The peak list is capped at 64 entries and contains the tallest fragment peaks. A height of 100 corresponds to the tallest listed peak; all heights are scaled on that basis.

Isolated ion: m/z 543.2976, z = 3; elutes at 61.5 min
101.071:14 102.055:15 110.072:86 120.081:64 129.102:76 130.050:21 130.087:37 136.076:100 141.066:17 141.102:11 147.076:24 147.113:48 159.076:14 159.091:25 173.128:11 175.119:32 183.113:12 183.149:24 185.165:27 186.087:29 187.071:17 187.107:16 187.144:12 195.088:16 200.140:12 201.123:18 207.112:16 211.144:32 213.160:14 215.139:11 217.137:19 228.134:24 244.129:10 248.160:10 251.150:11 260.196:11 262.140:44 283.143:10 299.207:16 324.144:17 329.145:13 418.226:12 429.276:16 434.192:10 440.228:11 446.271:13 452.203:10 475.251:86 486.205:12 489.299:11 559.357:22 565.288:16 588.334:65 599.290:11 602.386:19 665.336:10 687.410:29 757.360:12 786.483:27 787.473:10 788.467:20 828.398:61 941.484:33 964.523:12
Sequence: YQGHISAALVLGGVDK, 0.99
Modifications: none; Calculated mass: 1626.8730 Da; Mass error: -1.2 ppm; Explained intensity: 58%; Bonds covered: 10 of 15; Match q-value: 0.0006; Protein match: Proteasome subunit beta (Prosbeta2, O17312); Protein positions: 129-144; Protein's organism: Drosophila melanogaster; Observed mass: 1626.871 Da; Order not shown by the fragments: Y1-H4, S6-A7, G13-V14
Ions assigned: 101.071 = imm Q | 110.072 = imm H | 129.102 = y1-H2O | 130.087 = y1-NH3 | 136.076 = imm Y | 141.066 = int(SA-H2O) | 147.113 = y1 | 159.076 = int(SA) | 173.128 = int(IS-CO) | 183.113 = int(IS-H2O) | 185.165 = int(LV-CO) | 186.087 = int(QG) | 195.088 = int(GH) | 201.123 = int(IS) | 213.160 = int(LV) | 228.134 = int(LGG) | 244.129 = y2-H2O | 251.150 = int(HI) | 262.140 = y2 | 329.145 = int(GGVD) | 418.226 = y4 | 475.251 = y5 | 486.205 = b4 | 588.334 = y6 | 599.290 = b5 | 757.360 = b7 | 828.398 = b8 | 941.484 = b9

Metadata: Biological source: Drosophila melanogaster. Proteins were subjected to digestion with trypsin. Fragmentation was carried out by HCD, with Q Exactive as the instrument.